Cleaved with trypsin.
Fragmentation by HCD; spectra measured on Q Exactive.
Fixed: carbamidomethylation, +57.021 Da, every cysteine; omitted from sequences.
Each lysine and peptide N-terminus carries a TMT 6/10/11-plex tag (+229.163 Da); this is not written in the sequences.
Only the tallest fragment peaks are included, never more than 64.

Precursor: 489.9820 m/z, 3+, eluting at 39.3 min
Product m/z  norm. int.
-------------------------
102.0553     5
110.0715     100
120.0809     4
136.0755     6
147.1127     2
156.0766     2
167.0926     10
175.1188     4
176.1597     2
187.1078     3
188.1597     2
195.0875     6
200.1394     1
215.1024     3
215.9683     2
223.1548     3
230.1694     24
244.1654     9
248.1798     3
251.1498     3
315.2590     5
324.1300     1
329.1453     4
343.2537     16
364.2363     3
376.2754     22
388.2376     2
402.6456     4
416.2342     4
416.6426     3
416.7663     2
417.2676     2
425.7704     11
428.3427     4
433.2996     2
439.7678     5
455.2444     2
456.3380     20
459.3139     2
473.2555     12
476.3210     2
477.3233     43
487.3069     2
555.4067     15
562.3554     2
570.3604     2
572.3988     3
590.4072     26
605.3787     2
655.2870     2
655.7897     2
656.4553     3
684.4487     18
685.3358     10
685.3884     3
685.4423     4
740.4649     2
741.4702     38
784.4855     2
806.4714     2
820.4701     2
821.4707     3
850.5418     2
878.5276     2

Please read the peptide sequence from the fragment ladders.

Neutral precursor mass: 1466.924 Da, from m/z 489.9820 at charge 3+.

Reading from the C-terminal end, the y series starts at water plus a proton (19.018):
y1 376.2754: +357.2576 = K(+229.16)
y2 477.3233: +101.0479 = T
y3 590.4072: +113.0839 = L/I
y5 784.4855: +194.0783 = a gap, perhaps G + H
The gap from the last y ion to the whole peptide (MH+) is 683.45, which corresponds to an unassigned stretch

Stepping through the b ions from the N-terminus, beginning from a proton (1.007):
b1 343.2537: +342.2464 = L/I with the terminal +229.16
b2 456.3380: +113.0843 = L/I
b3 555.4067: +99.0687 = V
b4 684.4487: +129.0420 = E
b5 741.4702: +57.0215 = G
b6 878.5276: +137.0574 = H
What is left from the last b ion to MH+ less water: 571.39 = an unassigned stretch

The peptide assignment is LIVEGHLTK, for which the calculated mass is 1466.923 Da. Note that the steps do not separate L from I.

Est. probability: 0.99
Annotated peaks:
mz,ion
102.06,E immonium
110.07,H immonium
167.09,internal-GH-CO
195.09,internal-GH
223.15,internal-HL-CO
230.17,whole tag
251.15,internal-HL
315.26,a1
324.13,internal-EGH
343.25,b1
364.24,y4^2
376.28,y1
428.34,a2
439.77,b6^2
456.34,b2
459.31,y2-H2O
477.32,y2
487.31,b7-H2O^2
555.41,b3
572.40,y3-H2O
590.41,y3
656.46,a4
684.45,b4
741.47,b5
784.49,y5
878.53,b6